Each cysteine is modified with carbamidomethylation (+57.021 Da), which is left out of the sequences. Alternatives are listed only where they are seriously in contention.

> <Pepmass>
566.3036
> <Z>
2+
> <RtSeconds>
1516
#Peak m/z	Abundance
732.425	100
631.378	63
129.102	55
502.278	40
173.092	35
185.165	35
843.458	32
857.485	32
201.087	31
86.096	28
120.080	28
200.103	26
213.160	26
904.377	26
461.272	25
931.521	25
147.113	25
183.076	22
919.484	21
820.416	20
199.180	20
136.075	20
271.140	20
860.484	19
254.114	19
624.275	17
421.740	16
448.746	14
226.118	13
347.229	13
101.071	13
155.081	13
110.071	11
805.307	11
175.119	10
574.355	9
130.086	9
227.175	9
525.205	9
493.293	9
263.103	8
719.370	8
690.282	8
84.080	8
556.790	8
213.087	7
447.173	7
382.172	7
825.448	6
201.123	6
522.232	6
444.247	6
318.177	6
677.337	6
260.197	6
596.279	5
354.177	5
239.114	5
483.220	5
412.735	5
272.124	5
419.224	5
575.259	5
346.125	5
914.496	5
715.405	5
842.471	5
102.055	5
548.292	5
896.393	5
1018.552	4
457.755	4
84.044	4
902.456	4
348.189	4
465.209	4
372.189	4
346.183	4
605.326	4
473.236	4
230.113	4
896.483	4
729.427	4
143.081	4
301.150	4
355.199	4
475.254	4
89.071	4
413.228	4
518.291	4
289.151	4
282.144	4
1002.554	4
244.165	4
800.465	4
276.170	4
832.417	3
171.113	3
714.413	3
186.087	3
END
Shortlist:
  EAAQTGINSLK | 0.99
Molecular formula: C47H82N14O18; Monoisotopic mass: 1130.5932 Da; Share of listed intensity explained: 54%; Cleavages seen: 10 of 10; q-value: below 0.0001; Protein match: DNA mismatch repair protein MutS (mutS, A0AAJ3RGR4); Protein positions: 468-478; Protein's organism: Prevotella intermedia; Precursor neutral mass: 1130.593 Da; Order not fixed by the main ion series: none
Fragment assignments: y7 = 732.425, y6 = 631.378, y1-18 = 129.102, a2 = 173.092, y8-17 = 843.458, b2 = 201.087, immonium L/I = 86.096, internal AQ = 200.103, y4 = 461.272, y9 = 931.521, y1 = 147.113, b2-18 = 183.076, internal AAQ = 271.140, y8 = 860.484, b3-18 = 254.114, y8-18^2+ = 421.740, y3 = 347.229, immonium Q = 101.071, y5 = 574.355, y1-17 = 130.086, immonium K-17 = 84.080, b4-18 = 382.172, internal SL = 201.123, y4-17 = 444.247, y2 = 260.197, b5-18 = 483.220, b3 = 272.124, y9-17 = 914.496, y7-17 = 715.405, y8-18 = 842.471, a1 = 102.055, y9-17^2+ = 457.755, immonium E-18 = 84.044, internal AAQT = 372.189, internal QT = 230.113, internal AA = 143.081, internal AQT = 301.150, y10 = 1002.554, internal GI = 171.113, y7-18 = 714.413
Another precursor seems to contribute: IVVTNSSINGK (2+), giving b2 = 213.160, y3 = 318.177, y5 = 518.291, y6 = 605.326, y7 = 719.370, y8 = 820.416, y9 = 919.484, y10 = 1018.552

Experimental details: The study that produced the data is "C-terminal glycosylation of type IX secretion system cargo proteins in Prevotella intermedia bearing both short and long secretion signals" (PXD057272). Derived from Prevotella intermedia ATCC 25611 = DSM 20706. Experimental condition: strain: ATCC 25611; medium: brain-heart infusion and tryptic soy broth with hemin, vitamin K and cysteine; time: 24 h growth. For digestion, trypsin was used. Measurements were performed with Orbitrap Fusion Lumos as the instrument.